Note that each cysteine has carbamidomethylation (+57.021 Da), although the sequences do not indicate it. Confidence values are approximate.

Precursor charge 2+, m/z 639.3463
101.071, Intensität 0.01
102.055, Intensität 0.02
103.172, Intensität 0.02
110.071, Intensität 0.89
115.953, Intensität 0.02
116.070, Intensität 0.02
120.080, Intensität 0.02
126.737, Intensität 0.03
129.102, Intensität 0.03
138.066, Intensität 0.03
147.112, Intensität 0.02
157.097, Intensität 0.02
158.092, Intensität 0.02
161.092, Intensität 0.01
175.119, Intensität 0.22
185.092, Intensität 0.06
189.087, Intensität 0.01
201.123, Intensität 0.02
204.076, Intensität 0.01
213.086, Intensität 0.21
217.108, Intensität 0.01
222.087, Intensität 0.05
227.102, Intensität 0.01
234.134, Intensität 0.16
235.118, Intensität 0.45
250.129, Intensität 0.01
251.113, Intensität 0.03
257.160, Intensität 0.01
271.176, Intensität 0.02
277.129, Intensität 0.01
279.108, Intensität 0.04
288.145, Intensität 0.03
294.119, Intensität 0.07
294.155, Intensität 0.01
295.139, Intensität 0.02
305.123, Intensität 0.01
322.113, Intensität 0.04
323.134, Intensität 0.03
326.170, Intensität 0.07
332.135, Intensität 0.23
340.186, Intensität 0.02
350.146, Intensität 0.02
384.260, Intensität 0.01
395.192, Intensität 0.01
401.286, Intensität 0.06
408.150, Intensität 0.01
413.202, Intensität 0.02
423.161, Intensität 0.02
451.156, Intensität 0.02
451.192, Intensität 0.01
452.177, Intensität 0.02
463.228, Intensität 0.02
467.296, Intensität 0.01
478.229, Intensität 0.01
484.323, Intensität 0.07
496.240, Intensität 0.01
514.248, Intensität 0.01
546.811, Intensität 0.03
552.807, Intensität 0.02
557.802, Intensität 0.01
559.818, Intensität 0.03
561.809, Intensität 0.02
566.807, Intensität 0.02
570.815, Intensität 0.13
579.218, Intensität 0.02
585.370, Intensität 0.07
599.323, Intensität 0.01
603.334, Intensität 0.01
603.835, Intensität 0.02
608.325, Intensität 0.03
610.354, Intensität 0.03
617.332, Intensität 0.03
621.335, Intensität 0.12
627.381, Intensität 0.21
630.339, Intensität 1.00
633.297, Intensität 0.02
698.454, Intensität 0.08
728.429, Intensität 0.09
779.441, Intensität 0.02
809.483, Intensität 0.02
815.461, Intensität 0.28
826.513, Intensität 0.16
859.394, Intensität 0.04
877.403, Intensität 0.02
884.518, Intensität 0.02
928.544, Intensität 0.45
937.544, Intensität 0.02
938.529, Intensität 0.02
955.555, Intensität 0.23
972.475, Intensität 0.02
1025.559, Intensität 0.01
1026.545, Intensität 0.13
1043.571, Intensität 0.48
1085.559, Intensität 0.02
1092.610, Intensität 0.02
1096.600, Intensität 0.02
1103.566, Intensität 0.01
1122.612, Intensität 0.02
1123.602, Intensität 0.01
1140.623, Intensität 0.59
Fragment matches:
m/z 175.119: y1
m/z 401.286: y3
m/z 627.381: y5
m/z 728.429: y6
m/z 815.461: y7
m/z 928.544: y8
m/z 1043.571: y9
m/z 1140.623: y10
m/z 570.815: y10^2+
m/z 235.118: b2
m/z 350.146: b3
m/z 463.228: b4
m/z 877.403: b8
m/z 1103.566: b10
m/z 158.092: y1-NH3
m/z 271.176: y2-NH3
m/z 384.260: y3-NH3
m/z 610.354: y5-NH3
m/z 1025.559: y9-H2O
m/z 1026.545: y9-NH3
m/z 1122.612: y10-H2O
m/z 1123.602: y10-NH3
m/z 561.809: y10-H2O^2+
m/z 217.108: b2-H2O
m/z 332.135: b3-H2O
m/z 633.297: b6-H2O
m/z 859.394: b8-H2O
m/z 972.475: b9-H2O
m/z 1085.559: b10-H2O
m/z 630.339: precursor-H2O^2+
m/z 161.092: int ST-CO
m/z 185.092: int PD-CO
m/z 189.087: int ST
m/z 201.123: int LS
m/z 213.086: int PD
m/z 227.102: int PE
m/z 326.170: int PDL
m/z 340.186: int PEL
m/z 413.202: int PDLS
m/z 514.248: int PDLST
m/z 102.055: immonium E
m/z 110.071: immonium H
Shortlist:
  HPDLSTPELLR	99%
PTMs: none
Matched intensity: 75%
Cleavages seen: 8 of 10
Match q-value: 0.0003
Order taken from the database: P7-E8

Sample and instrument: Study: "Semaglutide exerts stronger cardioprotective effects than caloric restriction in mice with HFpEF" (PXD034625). Sample: Mus musculus. Sample details: material: blood plasma. The protein sample was treated with trypsin for digestion. Acquired with HCD fragmentation.